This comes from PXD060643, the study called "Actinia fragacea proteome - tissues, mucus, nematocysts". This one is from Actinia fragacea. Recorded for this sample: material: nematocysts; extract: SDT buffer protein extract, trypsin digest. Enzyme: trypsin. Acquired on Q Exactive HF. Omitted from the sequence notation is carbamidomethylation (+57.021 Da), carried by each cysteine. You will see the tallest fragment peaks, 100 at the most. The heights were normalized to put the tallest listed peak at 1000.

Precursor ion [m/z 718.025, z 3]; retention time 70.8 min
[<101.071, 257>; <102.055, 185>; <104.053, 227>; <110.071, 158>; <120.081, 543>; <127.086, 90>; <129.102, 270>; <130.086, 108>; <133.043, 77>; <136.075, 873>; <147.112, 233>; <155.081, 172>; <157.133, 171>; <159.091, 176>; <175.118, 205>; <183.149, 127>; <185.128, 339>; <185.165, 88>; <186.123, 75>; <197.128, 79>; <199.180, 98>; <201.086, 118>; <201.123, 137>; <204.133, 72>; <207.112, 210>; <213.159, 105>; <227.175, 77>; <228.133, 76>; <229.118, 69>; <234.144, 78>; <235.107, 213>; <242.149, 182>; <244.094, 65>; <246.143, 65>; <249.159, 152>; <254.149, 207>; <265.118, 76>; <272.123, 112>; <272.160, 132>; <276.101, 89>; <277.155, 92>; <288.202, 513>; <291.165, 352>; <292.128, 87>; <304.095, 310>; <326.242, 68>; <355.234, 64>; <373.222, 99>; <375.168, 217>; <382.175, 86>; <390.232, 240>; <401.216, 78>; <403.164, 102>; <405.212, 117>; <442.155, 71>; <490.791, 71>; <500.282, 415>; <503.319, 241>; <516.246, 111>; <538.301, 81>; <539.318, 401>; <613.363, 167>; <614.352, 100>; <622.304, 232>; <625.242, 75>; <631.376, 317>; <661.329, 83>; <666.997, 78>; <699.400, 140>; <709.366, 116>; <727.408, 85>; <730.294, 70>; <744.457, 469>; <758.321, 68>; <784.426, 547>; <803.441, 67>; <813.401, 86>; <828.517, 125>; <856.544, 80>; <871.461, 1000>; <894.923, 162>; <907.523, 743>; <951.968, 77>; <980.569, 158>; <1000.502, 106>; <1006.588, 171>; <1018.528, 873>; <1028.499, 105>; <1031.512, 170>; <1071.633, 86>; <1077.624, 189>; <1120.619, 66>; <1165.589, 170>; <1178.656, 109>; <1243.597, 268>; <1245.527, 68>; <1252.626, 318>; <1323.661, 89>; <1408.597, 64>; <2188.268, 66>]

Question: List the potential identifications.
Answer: {"MGDVLGDGTEGNVYIQLVGSK": "99%"}

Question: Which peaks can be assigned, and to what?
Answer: 101.071 imm(Q); 102.055 imm(E); 104.053 imm(M); 129.102 y(1)-18; 130.086 y(1)-17; 136.075 imm(Y); 147.112 y(1); 234.144 y(2); 272.123 GDV internal; 276.101 a(3); 291.165 y(3); 304.095 b(3); 355.234 IQL internal; 375.168 a(4); 390.232 y(4); 403.164 b(4); 405.212 YIQ internal; 503.319 y(5); 516.246 b(5); 613.363 y(6)-18; 614.352 y(6)-17; 631.376 y(6); 744.457 y(7); 907.523 y(8); 1006.588 y(9); 1120.619 y(10); 1245.527 b(13); 1408.597 b(14)

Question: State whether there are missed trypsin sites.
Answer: None were missed.

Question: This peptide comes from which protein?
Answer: Uncharacterized protein LOC116290008 (LOC116290008, A0A6P8H8T6, Actinia tenebrosa), residues 789 to 809.